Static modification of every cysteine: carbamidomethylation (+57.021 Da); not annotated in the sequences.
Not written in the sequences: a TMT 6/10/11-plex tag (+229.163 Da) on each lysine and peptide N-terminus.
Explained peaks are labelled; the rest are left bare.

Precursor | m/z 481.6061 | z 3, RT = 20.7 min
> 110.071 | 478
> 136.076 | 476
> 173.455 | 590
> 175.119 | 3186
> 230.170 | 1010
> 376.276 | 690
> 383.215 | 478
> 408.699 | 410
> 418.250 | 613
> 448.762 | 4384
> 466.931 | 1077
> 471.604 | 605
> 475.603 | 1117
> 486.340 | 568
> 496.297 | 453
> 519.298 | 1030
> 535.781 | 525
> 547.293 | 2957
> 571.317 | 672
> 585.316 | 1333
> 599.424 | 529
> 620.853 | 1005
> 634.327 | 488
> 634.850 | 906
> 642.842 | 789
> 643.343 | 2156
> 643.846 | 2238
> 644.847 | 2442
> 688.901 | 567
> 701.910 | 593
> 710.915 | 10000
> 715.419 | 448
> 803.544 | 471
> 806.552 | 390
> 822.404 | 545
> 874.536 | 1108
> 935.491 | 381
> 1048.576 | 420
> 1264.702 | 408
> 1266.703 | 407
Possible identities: unidentified
Measured neutral mass: 1441.796 Da

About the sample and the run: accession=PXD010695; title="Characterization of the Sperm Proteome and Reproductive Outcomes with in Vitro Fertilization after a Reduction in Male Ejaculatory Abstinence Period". The origin of the sample is Homo sapiens. Sample conditions: material: sperm from semen; clinical group: normal. The proteins had been digested by trypsin. MS instrument: Orbitrap Fusion | fragmentation: HCD.